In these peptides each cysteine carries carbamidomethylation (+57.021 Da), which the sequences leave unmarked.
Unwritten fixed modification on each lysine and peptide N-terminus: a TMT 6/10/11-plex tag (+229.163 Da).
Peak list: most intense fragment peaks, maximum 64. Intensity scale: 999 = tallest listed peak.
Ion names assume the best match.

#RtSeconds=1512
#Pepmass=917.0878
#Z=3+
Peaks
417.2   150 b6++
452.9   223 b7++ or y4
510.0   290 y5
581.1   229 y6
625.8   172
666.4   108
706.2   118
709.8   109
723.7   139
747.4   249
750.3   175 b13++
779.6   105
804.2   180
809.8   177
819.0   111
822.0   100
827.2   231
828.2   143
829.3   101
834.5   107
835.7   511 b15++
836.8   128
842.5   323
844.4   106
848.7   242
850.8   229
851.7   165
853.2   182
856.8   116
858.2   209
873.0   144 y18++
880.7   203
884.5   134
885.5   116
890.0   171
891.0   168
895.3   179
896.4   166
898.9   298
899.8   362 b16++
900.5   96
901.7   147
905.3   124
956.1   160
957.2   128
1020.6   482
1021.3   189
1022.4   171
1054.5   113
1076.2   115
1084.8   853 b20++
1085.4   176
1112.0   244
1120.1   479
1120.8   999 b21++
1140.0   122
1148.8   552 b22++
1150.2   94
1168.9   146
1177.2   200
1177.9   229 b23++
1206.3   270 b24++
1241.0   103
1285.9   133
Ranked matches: {"IGPQHAATNATHAGNQGGQQAGGGCC": 0.99}
Elemental formula: C106[13C]4H174N39[15N]O39S2
Mass error: +0.3 ppm
Backbone bonds with an ion: 10 of 25
Species: Homo sapiens
Measured neutral mass: 2748.242 Da
Order not shown by the fragments: I1-A6, A7-T8, N9-A13, G14-N15, G17-Q20

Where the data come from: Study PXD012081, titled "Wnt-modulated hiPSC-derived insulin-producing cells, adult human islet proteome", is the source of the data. This sample is of Homo sapiens origin. Recorded for this sample: run type: fraction series; material: hiPSC-derived pancreatic endocrine cells and adult pancreatic islets (mixed in TMT pool); extract: basic pH reversed-phase peptide fraction. Digestion was done with trypsin. Fragment spectra were generated by CID and measured on Orbitrap Fusion. Low-resolution MS/MS; allow 0.5 m/z on fragment masses.